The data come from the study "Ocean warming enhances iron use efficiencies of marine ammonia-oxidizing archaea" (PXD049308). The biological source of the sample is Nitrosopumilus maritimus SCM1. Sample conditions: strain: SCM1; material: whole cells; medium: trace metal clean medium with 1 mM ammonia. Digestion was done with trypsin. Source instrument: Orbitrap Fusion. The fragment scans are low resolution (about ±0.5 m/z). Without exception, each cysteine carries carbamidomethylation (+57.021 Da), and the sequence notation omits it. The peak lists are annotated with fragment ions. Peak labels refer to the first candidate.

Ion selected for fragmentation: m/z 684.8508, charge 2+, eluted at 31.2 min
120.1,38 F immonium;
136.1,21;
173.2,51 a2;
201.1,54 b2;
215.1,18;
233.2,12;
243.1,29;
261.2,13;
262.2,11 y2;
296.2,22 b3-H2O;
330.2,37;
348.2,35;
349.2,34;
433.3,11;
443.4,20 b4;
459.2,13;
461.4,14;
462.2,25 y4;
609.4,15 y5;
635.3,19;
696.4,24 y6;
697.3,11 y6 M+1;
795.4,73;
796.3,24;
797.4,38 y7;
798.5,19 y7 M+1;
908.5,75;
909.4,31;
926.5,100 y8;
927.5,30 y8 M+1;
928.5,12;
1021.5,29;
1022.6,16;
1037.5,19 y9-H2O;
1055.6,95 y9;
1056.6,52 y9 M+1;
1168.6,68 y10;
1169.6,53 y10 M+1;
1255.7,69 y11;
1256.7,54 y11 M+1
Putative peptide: ISLEETSFLSDK
Certainty: high
Modifications: none
Calculated monoisotopic mass: 1367.6820 Da
Precursor error: +3.7 ppm
Backbone bonds with an ion: 9 of 11
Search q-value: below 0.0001
Protein match: Endonuclease GajA/Old nuclease/RecF-like AAA domain-containing protein (Nmar_1398, A9A3N2)
Species: Nitrosopumilus maritimus